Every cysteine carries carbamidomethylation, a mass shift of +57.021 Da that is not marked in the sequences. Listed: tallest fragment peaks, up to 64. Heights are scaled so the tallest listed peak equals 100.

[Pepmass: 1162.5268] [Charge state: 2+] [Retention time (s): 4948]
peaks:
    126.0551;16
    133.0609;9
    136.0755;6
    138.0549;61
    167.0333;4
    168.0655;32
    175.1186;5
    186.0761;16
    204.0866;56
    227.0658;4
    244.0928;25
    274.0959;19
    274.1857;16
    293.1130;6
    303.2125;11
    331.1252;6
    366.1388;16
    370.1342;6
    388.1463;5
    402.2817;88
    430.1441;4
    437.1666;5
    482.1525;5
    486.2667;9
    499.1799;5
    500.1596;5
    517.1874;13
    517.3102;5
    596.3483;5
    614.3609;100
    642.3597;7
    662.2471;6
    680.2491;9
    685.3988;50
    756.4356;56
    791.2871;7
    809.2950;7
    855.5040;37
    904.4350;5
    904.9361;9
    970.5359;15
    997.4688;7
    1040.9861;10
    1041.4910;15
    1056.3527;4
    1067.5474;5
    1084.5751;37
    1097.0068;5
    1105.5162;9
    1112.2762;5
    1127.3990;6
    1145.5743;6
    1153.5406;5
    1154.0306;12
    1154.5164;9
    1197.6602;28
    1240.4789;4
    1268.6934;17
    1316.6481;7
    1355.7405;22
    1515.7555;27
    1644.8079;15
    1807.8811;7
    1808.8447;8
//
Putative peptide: DQSGEYECSALNDVAAPDVRK 99%
Formula: C95H150N28O38S; Precursor mass error: +0.2 ppm; Matched intensity: 67%; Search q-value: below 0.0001; Source protein: Opioid binding protein/cell adhesion molecule-like (Opcml, G5E8G3); Location: 195-215; Measured neutral mass: 2323.039 Da; Order not shown by the fragments: D1-Q2, R20-K21
Peak annotations: 614.36 is y5, 402.28 is y3, 756.44 is y7, 685.40 is y6, 1084.58 is y10, 855.50 is y8, 1197.66 is y11, 1515.76 is y14, 244.09 is b2, 1355.74 is y13, 1268.69 is y12, 1041.49 is y19^2 isotope, 1644.81 is y15, 970.54 is y9, 517.19 is b5, 303.21 is y2, 1040.99 is y19^2, 680.25 is b6, 904.94 is y16^2 isotope, 809.30 is b7, 997.47 is y18^2, 791.29 is b7-H2O, 1807.88 is y16, 293.11 is int(EY), 1127.40 is b10, 136.08 is immonium Y, 662.25 is b6-H2O, 370.13 is b4-H2O, 331.13 is b3, 904.44 is y16^2, 499.18 is b5-H2O, 500.16 is b5-NH3, 517.31 is y4, 596.35 is y5-H2O, 1067.55 is y10-NH3, 437.17 is int(SGEY), 388.15 is b4, 1240.48 is b11, 227.07 is b2-NH3, 1056.35 is b9

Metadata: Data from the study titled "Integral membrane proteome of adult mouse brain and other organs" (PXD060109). The specimen is from Mus musculus. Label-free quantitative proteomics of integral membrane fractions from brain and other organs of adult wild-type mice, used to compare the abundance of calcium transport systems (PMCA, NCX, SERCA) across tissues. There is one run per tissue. The sample: genotype: wild type; material: forebrain; extract: integral membrane fraction (carbonate-extracted); time: adult. The protein sample was treated with trypsin for digestion.